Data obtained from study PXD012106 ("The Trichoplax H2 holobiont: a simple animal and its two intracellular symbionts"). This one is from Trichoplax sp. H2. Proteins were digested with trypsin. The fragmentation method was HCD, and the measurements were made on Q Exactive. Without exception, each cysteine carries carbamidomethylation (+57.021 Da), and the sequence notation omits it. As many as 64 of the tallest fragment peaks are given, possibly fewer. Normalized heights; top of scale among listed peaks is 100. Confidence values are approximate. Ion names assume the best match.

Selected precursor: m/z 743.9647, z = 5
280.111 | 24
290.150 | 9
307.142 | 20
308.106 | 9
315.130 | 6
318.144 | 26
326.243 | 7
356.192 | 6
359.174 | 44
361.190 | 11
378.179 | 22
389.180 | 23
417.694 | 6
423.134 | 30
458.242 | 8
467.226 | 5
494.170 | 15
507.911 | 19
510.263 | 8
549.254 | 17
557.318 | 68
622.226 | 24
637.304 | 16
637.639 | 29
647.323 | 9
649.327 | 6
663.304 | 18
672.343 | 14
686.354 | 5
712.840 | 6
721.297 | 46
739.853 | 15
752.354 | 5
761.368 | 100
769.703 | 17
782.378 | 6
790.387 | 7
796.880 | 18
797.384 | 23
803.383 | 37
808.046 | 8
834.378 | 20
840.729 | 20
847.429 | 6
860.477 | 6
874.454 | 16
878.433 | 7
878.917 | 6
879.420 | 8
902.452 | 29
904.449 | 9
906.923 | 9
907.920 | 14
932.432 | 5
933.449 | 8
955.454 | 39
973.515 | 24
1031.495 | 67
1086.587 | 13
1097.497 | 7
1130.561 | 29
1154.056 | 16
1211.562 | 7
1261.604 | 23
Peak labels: 307.142 y2, 378.179 y3, 1097.497 y9, 549.254 y9++, 663.304 y11++, 712.840 y12++, 761.368 y13++, 507.911 y13+++, 796.880 y14++, 906.923 y16++, 955.454 y17++, 637.304 y17+++, 308.106 b2, 423.134 b3, 494.170 b4, 622.226 b5, 721.297 b6, 834.378 b7, 933.449 b8, 649.327 b11++, 790.387 b14++, 752.354 y13-H2O++, 280.111 a2, 315.130 internal DAQ, 318.144 internal PGY, 326.243 internal IVL, 356.192 internal QIN, 389.180 internal PGYA, 510.263 internal PGQIN, 637.639 y17+++ iso1, 797.384 y14++ iso1
Matches:
#1 CFDAQVIVLNHPGQINPGYAPVLDCHTAHIACK: 99%
Formula: C163H251N47O47S3
Theoretical neutral mass: 3714.7858 Da
Precursor error: +0.4 ppm
Residues whose order the peaks leave open: C1-F2, L9-H11, P12-Q14, I15-N16, G18-Y19, L23-D24, C25-I30, C32-K33
Further peaks fit a co-eluting peptide: INMVEVMDPWVR, 2+, precursor 744.87. Ions: 359.174 b3, 458.242 b4, 557.318 y4, 672.343 y5, 686.354 b6, 803.383 y6, 902.452 y7, 1031.495 y8, 1130.561 y9, 1261.604 y10